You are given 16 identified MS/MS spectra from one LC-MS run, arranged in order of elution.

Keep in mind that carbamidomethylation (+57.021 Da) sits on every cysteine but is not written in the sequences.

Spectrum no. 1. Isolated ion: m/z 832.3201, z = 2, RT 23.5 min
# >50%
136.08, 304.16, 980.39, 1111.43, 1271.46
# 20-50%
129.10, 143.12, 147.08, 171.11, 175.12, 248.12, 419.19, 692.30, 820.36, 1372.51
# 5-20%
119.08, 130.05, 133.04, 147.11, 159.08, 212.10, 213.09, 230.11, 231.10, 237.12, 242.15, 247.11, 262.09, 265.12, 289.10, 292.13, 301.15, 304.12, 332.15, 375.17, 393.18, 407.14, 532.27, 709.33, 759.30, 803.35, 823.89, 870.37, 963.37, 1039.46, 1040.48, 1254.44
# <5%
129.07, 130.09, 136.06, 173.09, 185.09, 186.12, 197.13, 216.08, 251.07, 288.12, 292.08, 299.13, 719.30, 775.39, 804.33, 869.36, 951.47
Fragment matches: b2+ = 129.07 | C(cam) immonium = 133.04 | Y immonium = 136.08 | y1+ = 175.12 | int. YT-CO = 237.12 | int. YT-H2O = 247.11 | int. TC = 262.09 | int. YT = 265.12 | int. CQ = 289.10 | int. CM = 292.08 | b3+ = 292.13 | y2+ = 304.16 | b4-H2O+ = 375.17 | b4+ = 393.18 | y3+ = 419.19 | y4+ = 532.27 | y5+ = 692.30 | y6+ = 820.36 | y7-NH3+ = 963.37 | y7+ = 980.39 | y8+ = 1111.43 | y9-NH3+ = 1254.44 | y9+ = 1271.46 | y10+ = 1372.51
First choice: GAYTCMCQCIDER, 0.99
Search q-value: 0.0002 | Order not fixed by the main ion series: G1-A2

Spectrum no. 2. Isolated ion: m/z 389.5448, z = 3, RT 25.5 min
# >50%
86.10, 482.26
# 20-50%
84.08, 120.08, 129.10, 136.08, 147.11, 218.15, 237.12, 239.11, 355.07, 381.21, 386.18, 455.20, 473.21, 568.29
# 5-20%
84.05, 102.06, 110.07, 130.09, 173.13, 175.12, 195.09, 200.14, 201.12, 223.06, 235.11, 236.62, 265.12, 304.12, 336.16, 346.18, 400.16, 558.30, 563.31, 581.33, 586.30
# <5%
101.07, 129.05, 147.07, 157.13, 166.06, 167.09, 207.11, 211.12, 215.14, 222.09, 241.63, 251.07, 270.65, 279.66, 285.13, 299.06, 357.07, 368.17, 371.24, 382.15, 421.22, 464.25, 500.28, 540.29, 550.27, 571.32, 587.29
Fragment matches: K-NH3 immonium = 84.08 | L/I immonium = 86.10 | H immonium = 110.07 | F immonium = 120.08 | y1-H2O+ = 129.10 | y1-NH3+ = 130.09 | Y immonium = 136.08 | y1+ = 147.11 | y2-H2O+ = 200.14 | y2-NH3+ = 201.12 | int. FS-CO = 207.11 | a2+ = 211.12 | y2+ = 218.15 | int. FS = 235.11 | int. TY-CO = 237.12 | b2+ = 239.11 | y4++ = 241.63 | int. TY = 265.12 | int. HF = 285.13 | int. TYA = 336.16 | b3-H2O+ = 368.17 | y3+ = 381.21 | b3+ = 386.18 | b4-H2O+ = 455.20 | y4-H2O+ = 464.25 | b4+ = 473.21 | y4+ = 482.26 | a5+ = 558.30 | y5-H2O+ = 563.31 | b5-H2O+ = 568.29 | y5+ = 581.33 | b5+ = 586.30
First choice: THFSIVTYAK, 0.99
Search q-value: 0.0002 | Order not fixed by the main ion series: T1-H2

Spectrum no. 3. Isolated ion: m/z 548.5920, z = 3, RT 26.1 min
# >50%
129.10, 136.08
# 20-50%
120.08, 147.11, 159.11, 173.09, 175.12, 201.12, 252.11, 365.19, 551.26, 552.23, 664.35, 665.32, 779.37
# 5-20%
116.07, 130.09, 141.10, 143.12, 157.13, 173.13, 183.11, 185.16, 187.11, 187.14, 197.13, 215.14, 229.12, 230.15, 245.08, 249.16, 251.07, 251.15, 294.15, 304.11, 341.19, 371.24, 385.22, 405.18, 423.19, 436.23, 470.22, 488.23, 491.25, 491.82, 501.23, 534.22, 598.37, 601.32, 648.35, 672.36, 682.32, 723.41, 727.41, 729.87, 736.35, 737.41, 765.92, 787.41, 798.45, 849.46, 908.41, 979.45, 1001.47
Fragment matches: y1-H2O+ = 129.10 | y1-NH3+ = 130.09 | y1+ = 147.11 | y2-CH4SO+ = 230.15 | b2+ = 252.11 | y2+ = 294.15 | b3+ = 365.19 | y3-H2O+ = 405.18 | y3+ = 423.19 | b4+ = 436.23 | y4-CH4SO+ = 488.23 | y4-H2O+ = 534.22 | b5+ = 551.26 | y4+ = 552.23 | b6+ = 664.35 | y5+ = 665.32 | y6+ = 736.35 | b7+ = 779.37 | b8+ = 908.41 | b9+ = 979.45
First choice: NHIADIDEAIEEM(+15.99)K, 0.99
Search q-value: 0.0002 | Order not fixed by the main ion series: N1-H2

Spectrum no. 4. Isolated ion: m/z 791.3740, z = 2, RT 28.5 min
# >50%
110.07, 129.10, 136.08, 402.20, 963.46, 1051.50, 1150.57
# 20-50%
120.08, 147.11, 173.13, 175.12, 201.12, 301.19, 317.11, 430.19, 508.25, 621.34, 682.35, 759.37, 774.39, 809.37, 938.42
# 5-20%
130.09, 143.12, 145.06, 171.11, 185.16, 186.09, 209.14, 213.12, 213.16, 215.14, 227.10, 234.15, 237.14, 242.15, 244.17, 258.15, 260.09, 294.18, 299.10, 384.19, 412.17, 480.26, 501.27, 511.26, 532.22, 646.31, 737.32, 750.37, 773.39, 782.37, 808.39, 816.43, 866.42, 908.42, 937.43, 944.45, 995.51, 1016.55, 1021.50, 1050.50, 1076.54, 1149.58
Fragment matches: H immonium = 110.07 | F immonium = 120.08 | y1-H2O+ = 129.10 | y1-NH3+ = 130.09 | Y immonium = 136.08 | y1+ = 147.11 | y2+ = 294.18 | b7+ = 737.32 | parent-CH4SO++ = 759.37 | parent-H2O++ = 782.37
First choice: EGQAHDVIM(+15.99)QYFK, 0.90
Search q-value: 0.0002 | Order not fixed by the main ion series: E1-V7, I8-Y11

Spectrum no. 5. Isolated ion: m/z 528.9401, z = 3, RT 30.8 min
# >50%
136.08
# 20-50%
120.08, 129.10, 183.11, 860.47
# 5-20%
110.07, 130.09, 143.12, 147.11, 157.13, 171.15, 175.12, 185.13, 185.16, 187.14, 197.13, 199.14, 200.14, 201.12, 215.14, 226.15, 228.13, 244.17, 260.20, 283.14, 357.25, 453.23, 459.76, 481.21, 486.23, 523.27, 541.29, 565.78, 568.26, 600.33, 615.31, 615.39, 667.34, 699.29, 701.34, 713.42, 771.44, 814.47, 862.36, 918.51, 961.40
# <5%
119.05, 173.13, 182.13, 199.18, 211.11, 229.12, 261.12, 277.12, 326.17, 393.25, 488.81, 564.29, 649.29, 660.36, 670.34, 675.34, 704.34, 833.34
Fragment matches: F immonium = 120.08 | y1-H2O+ = 129.10 | y1-NH3+ = 130.09 | Y immonium = 136.08 | y1+ = 147.11 | a2+ = 200.14 | b2-NH3+ = 211.11 | y2-H2O+ = 226.15 | b2+ = 228.13 | y2+ = 244.17 | y3+ = 357.25 | y8++ = 459.76 | b4-H2O+ = 486.23 | parent-NH3+++ = 523.27 | y9++ = 541.29 | b5-H2O+ = 649.29 | y11-H2O++ = 670.34 | y7+ = 771.44 | y8+ = 918.51
First choice: QVEFYFGDKNLPK, 0.99
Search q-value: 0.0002 | Order not fixed by the main ion series: Q1-V2, E3-F4, G7-N10

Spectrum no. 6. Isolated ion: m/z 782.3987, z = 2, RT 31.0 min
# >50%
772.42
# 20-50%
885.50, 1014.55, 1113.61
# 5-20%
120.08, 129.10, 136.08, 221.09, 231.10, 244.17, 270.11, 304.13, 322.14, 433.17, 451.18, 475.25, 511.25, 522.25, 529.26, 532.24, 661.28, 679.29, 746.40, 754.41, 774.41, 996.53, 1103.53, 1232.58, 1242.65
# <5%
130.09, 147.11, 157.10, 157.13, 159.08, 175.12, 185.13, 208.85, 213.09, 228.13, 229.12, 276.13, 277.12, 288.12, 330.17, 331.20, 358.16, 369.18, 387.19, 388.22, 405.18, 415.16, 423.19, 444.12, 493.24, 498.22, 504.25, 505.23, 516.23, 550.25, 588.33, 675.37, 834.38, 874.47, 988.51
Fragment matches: y1-H2O+ = 129.10 | y1-NH3+ = 130.09 | Y immonium = 136.08 | y1+ = 147.11 | int. GT = 159.08 | int. TE-H2O = 213.09 | b2+ = 221.09 | int. EV = 229.12 | int. TE = 231.10 | y2+ = 244.17 | int. GTE-H2O = 270.11 | int. GTE = 288.12 | b3-H2O+ = 304.13 | b3+ = 322.14 | int. TEV = 330.17 | y3+ = 331.20 | int. EVE = 358.16 | int. GTEV = 387.19 | y4+ = 388.22 | a4+ = 423.19 | b4-H2O+ = 433.17 | b4+ = 451.18 | y5+ = 475.25 | a5+ = 522.25 | int. PSISGS = 529.26 | b5-H2O+ = 532.24 | b5+ = 550.25 | y6+ = 588.33 | b6-H2O+ = 661.28 | b6+ = 679.29 | y8-H2O+ = 754.41 | y8+ = 772.42 | y9+ = 885.50 | y10-H2O+ = 996.53 | y10+ = 1014.55 | y11+ = 1113.61 | y12+ = 1242.65
First choice: YGTEVEIPSISGSPK, 0.99
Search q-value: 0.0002 | Order not fixed by the main ion series: Y1-G2, P8-S9

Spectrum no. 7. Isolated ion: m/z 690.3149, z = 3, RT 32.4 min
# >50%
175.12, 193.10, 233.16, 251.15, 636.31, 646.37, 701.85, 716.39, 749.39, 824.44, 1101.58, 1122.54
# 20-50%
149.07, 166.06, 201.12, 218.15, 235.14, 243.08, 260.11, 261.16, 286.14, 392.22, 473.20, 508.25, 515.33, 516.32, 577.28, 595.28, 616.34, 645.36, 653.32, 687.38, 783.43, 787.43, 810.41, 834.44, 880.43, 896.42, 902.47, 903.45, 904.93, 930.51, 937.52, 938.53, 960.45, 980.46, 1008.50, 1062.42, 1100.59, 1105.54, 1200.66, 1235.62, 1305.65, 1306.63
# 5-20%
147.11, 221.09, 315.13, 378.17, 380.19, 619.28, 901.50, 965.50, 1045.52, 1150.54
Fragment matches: y1+ = 147.11 | a2+ = 193.10 | y2-NH3+ = 201.12 | y2+ = 218.15 | b2+ = 221.09 | b3-H2O+ = 260.11 | y5+ = 516.32 | y6+ = 645.36 | y7+ = 716.39 | y8+ = 787.43 | y16++ = 896.42 | y9+ = 902.47
First choice: GYGFVHFDDEDAAENAIAK, 0.99
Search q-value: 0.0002 | Order not fixed by the main ion series: G1-Y2, F4-E10, N15-I17
Probable second peptide in the scan: MQTNDDKINQMIQFADR, charge 3, m/z 689.99; its peaks: y1+ = 175.12 | y4+ = 508.25 | y5+ = 636.31 | y6+ = 749.39 | y7+ = 880.43 | y8+ = 1008.50 | y9+ = 1122.54 | y10+ = 1235.62

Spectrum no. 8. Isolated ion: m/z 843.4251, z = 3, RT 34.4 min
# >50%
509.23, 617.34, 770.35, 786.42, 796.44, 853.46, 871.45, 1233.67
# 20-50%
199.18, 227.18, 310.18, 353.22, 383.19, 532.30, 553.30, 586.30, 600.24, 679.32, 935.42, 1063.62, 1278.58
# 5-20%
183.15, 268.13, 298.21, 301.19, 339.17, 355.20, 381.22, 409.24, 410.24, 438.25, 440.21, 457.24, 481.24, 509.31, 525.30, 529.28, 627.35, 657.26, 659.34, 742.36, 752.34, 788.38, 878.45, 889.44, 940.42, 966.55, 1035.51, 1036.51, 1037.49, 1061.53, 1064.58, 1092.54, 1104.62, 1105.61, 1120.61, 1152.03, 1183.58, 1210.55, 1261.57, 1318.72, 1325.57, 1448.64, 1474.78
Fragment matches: a2+ = 199.18 | b2+ = 227.18 | b3+ = 298.21 | y2+ = 310.18 | y3+ = 409.24 | y5+ = 659.34 | y6+ = 788.38 | y7+ = 935.42 | b12+ = 1104.62 | y9+ = 1210.55 | y10-CH4SO+ = 1261.57 | b14+ = 1318.72 | y10+ = 1325.57
First choice: LLAAGVHLGASNVDFQM(+15.99)ESYVYK, 0.90
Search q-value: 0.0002 | Order not fixed by the main ion series: A4-N12, F15-Q16, S19-Y20, Y22-K23

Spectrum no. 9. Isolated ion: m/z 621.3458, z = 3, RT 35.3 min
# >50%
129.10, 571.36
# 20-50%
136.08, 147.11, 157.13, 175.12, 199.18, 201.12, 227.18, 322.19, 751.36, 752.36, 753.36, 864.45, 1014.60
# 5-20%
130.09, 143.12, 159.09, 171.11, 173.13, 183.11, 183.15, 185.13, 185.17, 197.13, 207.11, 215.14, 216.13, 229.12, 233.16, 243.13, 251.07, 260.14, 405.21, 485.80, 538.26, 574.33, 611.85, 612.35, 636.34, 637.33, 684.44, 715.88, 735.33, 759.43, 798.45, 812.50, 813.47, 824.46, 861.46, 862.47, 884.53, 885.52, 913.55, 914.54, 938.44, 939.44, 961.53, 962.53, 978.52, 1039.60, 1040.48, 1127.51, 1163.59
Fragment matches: y1-H2O+ = 129.10 | y1-NH3+ = 130.09 | y1+ = 147.11 | b2+ = 216.13 | y6+ = 751.36 | y13++ = 759.43 | y7+ = 864.45 | y10+ = 1163.59
First choice: SKELIKDAILDNDFLK, 0.99
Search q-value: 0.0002 | Order not fixed by the main ion series: S1-K2, L4-K6, D7-I9, D11-L15

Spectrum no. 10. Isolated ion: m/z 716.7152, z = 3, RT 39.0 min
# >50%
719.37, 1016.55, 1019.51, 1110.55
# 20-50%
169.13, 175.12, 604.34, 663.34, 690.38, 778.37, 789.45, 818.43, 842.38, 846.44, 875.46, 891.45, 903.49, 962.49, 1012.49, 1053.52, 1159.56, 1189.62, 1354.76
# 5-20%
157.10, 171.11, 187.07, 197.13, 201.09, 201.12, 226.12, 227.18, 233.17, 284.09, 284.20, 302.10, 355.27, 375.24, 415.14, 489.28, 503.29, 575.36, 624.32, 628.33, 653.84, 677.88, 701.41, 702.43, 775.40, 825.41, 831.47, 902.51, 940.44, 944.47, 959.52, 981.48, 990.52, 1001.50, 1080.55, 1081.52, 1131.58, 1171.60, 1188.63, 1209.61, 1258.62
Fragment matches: int. GV = 157.10 | int. LG = 171.11 | y1+ = 175.12 | b2-H2O+ = 226.12 | int. LGI = 284.20 | y4+ = 503.29 | y5+ = 604.34 | b6+ = 628.33 | y6+ = 719.37 | b7+ = 775.40 | y7+ = 818.43 | b8+ = 846.44 | y8+ = 875.46 | b9+ = 959.52 | y9+ = 962.49 | y10-H2O+ = 1001.50 | b10+ = 1016.55 | y10+ = 1019.51 | y12-H2O+ = 1171.60 | y12+ = 1189.62
First choice: DKGVEVFALGIGSGVDTSQLR, 0.99
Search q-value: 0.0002 | Order not fixed by the main ion series: D1-V6, S18-L20
Probable second peptide in the scan: ECRPIADIGFVIDSSGSIGR, charge 3, m/z 717.02; its peaks: y5+ = 489.28 | y7+ = 663.34 | y8+ = 778.37 | b7+ = 842.38 | y9+ = 891.45 | y10+ = 990.52 | b9+ = 1012.49 | b10+ = 1159.56 | b11+ = 1258.62

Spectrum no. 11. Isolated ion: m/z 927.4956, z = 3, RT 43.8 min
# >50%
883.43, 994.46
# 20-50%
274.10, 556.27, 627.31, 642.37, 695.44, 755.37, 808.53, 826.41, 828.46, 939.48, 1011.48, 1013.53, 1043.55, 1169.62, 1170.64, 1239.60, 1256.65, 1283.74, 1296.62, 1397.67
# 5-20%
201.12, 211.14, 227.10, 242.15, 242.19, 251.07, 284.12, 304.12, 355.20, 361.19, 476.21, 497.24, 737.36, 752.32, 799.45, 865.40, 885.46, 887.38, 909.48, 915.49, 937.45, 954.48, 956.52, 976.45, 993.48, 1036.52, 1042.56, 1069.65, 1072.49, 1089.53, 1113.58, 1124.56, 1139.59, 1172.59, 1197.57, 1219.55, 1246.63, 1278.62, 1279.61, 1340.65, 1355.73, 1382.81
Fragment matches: b2-NH3+ = 211.14 | int. EGP = 284.12 | b9+ = 915.49 | y8-NH3+ = 939.48 | y8+ = 956.52 | y9+ = 1013.53 | b10+ = 1043.55 | y11+ = 1169.62 | y12+ = 1256.65 | y13+ = 1355.73
First choice: KVYAEGPGLQPEGVVSGVGAEFTIFTK, 0.90
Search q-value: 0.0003 | Order not fixed by the main ion series: K1-L9, P11-V14, G17-V18, A20-K27

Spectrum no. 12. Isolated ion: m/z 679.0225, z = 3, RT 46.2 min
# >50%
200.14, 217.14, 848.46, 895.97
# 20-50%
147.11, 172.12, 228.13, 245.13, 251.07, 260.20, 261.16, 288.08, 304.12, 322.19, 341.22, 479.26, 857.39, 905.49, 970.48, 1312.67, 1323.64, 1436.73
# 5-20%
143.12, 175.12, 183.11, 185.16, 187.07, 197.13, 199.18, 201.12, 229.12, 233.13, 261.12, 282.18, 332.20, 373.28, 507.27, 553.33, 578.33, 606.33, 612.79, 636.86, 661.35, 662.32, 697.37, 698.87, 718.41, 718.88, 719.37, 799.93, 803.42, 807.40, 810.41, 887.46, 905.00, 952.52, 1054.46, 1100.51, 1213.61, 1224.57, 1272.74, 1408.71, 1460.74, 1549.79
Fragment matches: y1+ = 147.11 | a2+ = 217.14 | b2+ = 245.13 | y2+ = 261.16 | y3+ = 332.20 | y4+ = 479.26 | y5+ = 578.33 | y16-NH3++ = 887.46 | y16++ = 895.97 | y17++ = 952.52
First choice: MLGEDELRDATLLVFANK, 0.90
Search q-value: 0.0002 | Order not fixed by the main ion series: G3-L13

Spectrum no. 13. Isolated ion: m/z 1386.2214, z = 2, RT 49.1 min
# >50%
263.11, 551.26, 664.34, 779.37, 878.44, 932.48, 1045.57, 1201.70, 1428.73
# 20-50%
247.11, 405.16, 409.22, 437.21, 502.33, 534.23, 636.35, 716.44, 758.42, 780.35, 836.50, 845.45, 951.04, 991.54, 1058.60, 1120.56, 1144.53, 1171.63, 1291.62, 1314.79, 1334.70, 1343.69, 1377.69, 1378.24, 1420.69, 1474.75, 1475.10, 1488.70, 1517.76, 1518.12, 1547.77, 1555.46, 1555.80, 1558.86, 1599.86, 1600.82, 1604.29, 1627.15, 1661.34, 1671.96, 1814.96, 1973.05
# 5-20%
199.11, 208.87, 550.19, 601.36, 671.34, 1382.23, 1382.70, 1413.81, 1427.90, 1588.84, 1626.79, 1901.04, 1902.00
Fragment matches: y4+ = 502.33 | b7+ = 671.34 | y6+ = 716.44 | y9+ = 1058.60 | parent-NH3++ = 1377.69 | y12+ = 1413.81 | y13+ = 1599.86 | y15+ = 1814.96 | y17+ = 1973.05
First choice: GGEKGELQSASQWELLNLDVDTILR, 0.90
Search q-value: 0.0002 | Order not fixed by the main ion series: G1-L7, S9-A10, S11-Q12, E14-L16, N17-D19, V20-D21, T22-R25

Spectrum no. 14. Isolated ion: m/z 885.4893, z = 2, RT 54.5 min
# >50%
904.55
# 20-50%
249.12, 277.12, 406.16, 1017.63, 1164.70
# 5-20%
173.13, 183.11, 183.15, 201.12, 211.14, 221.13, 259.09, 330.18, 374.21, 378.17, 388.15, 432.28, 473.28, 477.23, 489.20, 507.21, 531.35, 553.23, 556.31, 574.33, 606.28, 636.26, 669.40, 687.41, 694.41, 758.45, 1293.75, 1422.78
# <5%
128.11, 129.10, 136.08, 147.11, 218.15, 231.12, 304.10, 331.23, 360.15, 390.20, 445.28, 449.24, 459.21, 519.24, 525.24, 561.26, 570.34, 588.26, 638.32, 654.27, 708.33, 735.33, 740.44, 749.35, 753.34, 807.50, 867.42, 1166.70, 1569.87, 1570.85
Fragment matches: y1-H2O+ = 129.10 | Y immonium = 136.08 | y1+ = 147.11 | a2+ = 173.13 | b2-H2O+ = 183.11 | int. LP-CO = 183.15 | b2+ = 201.12 | int. LP = 211.14 | y2+ = 218.15 | int. TF-CO = 221.13 | int. TF = 249.12 | int. EE = 259.09 | int. FE = 277.12 | b3-H2O+ = 330.18 | y3+ = 331.23 | int. TFE-H2O = 360.15 | int. PIY = 374.21 | int. TFE = 378.17 | int. FEE-H2O = 388.15 | int. EFL = 390.20 | int. FEE = 406.16 | y4+ = 432.28 | a4+ = 449.24 | int. PIYV = 473.28 | b4+ = 477.23 | int. TFEE = 507.21 | int. EEFL = 519.24 | y5+ = 531.35 | int. FEEF = 553.23 | int. PIYVT = 574.33 | b5+ = 606.28 | int. PIYVTL = 687.41 | y6+ = 694.41 | b6+ = 753.34 | y7+ = 807.50 | y8+ = 904.55 | y9+ = 1017.63 | y10+ = 1164.70 | y11+ = 1293.75 | y12+ = 1422.78 | y13+ = 1569.87
First choice: VTFEEFLPIYVTLAK, 0.99
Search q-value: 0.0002 | Order not fixed by the main ion series: V1-T2

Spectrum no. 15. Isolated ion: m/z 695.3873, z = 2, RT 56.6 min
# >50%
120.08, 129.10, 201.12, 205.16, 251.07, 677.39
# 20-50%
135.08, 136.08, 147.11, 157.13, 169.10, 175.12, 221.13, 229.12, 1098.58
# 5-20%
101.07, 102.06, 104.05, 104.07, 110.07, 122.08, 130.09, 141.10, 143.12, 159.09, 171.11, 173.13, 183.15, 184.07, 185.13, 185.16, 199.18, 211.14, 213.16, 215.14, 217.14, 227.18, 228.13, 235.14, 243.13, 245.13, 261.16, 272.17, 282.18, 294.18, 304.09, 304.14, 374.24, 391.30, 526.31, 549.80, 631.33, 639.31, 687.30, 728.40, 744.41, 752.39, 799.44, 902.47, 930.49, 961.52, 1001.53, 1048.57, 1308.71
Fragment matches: E immonium = 102.06 | M immonium = 104.05 | y1-H2O+ = 129.10 | y1-NH3+ = 130.09 | y1+ = 147.11 | a2+ = 201.12 | b2+ = 229.12 | y2+ = 261.16 | y3+ = 374.24 | y8+ = 961.52 | y9+ = 1048.57
First choice: DILSTMELILNK, 0.90
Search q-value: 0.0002 | Order not fixed by the main ion series: D1-I2, T5-I9

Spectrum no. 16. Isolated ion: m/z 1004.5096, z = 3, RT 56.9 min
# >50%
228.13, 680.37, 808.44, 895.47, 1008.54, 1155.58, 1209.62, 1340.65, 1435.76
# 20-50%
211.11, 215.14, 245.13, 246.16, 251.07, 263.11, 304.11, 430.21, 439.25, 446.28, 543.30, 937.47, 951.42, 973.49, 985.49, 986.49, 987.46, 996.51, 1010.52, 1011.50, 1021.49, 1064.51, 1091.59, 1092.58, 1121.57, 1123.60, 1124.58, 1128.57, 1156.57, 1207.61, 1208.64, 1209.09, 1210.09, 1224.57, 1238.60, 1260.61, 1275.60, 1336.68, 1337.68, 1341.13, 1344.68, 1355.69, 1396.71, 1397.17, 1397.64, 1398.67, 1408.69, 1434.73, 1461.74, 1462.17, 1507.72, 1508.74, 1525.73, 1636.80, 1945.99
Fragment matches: y2+ = 246.16 | int. PFGQ = 430.21 | int. PVLE = 439.25 | y4+ = 446.28 | int. PFGQL = 543.30 | y6+ = 680.37 | y7+ = 808.44 | y8+ = 895.47 | b9+ = 951.42 | y9+ = 1008.54 | b10+ = 1064.51 | y10-H2O+ = 1121.57 | y21++ = 1123.60 | b12+ = 1260.61 | b13-H2O+ = 1355.69 | y27-H2O++ = 1461.74
First choice: ASSEFPFGQLPVLEVDGVMLSQSFSIAR, 0.90
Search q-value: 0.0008 | Order not fixed by the main ion series: A1-F7, G8-Q9, P11-V12, L13-M19, S23-F24, S25-I26, A27-R28

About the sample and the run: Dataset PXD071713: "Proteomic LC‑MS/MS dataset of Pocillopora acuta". Origin (species): Pocillopora acuta. Pools of 10 larvae extracted with TFA and neutralised with Tris, reduced (TCEP), alkylated (chloroacetamide), trypsin-digested and C18-desalted. NanoLC on CSH C18 with a 45 min gradient, Q Exactive HF, positive ESI, Top20 DDA. The proteins had been digested by trypsin. Run on Q Exactive HF, fragmented with HCD.